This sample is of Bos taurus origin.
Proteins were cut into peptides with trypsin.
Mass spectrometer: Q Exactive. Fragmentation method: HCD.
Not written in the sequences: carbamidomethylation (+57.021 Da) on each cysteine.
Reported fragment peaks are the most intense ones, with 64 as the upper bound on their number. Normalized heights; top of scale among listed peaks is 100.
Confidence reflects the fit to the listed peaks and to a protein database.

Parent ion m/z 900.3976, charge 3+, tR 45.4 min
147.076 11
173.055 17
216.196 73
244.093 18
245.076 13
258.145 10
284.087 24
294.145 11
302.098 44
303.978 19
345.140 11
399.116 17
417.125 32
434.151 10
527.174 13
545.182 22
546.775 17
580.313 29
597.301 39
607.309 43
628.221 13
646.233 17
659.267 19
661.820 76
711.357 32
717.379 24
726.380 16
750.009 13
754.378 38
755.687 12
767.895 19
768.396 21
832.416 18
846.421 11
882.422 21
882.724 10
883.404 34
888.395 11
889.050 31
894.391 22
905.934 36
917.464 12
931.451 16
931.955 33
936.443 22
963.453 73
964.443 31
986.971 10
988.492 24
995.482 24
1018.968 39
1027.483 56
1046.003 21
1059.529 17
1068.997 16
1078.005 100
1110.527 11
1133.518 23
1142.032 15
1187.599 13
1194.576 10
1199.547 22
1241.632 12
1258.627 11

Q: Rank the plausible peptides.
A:
- DGEDQTQDM(+15.99)ELVETRPSGDGTFQK, probability 0.99

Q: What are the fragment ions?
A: y5 580.313, y9 936.443, y10(2+) 546.775, y11(2+) 597.301, y12(2+) 661.820, y13(2+) 711.357, y14(2+) 767.895, y15(2+) 832.416, y16(2+) 905.934, y17(2+) 963.453, y18(2+) 1027.483, y19(2+) 1078.005, y20(2+) 1142.032, y21(2+) 1199.547, b2 173.055, b3 302.098, b4 417.125, b5 545.182, b6 646.233, y2-NH3 258.145, y17-CH4SO(2+) 931.451, y18-CH4SO(2+) 995.482, y18-NH3(2+) 1018.968, y19-CH4SO(2+) 1046.003, y19-H2O(2+) 1068.997, y20-NH3(2+) 1133.518, b3-H2O 284.087, b4-H2O 399.116, b5-H2O 527.174, b6-H2O 628.221, prec-H2O(3+) 894.391, DQ internal 244.093, ED internal 245.076, DQT internal 345.140, y14(2+) iso1 768.396, y17-CH4SO(2+) iso1 931.955

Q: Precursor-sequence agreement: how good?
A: Error +1.7 ppm vs. calculated m/z 900.3961.

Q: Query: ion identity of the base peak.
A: Ion: y19(2+). m/z: 1078.005. Corresponds to the last 19 residues (TQDMELVETRPSGDGTFQK), charge 2+.

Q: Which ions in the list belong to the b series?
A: b2, b3, b4, b5 and b6.